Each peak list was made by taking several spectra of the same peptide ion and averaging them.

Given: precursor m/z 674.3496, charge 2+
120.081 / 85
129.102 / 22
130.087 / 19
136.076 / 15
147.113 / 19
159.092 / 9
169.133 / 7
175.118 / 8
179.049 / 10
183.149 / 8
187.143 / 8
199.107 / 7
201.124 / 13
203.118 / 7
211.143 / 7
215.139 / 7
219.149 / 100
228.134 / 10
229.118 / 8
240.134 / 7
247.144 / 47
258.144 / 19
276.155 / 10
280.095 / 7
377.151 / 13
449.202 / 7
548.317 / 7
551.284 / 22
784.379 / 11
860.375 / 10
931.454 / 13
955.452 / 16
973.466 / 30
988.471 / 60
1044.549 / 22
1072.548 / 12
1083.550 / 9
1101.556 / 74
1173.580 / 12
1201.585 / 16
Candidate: FVLGFAQSTVEK + a sodium ion in place of a proton (+21.982 Da) (site open)
Certainty: 0.90
Runners-up: none close
Organism: Escherichia coli
Fragment assignments: {"120.081": "F immonium", "129.102": "y(1)-18", "130.087": "y(1)-17", "147.113": "y(1)", "201.124": "int. TV", "219.149": "a(2)", "247.144": "b(2)", "551.284": "y(10)^2", "784.379": "y(7)", "931.454": "y(8)", "988.471": "y(9)", "1083.550": "y(10)-18", "1101.556": "y(10)", "1173.580": "a(11)", "1201.585": "b(11)"}

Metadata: The sample under study is from Escherichia coli. The technique used to fragment the peptides was HCD.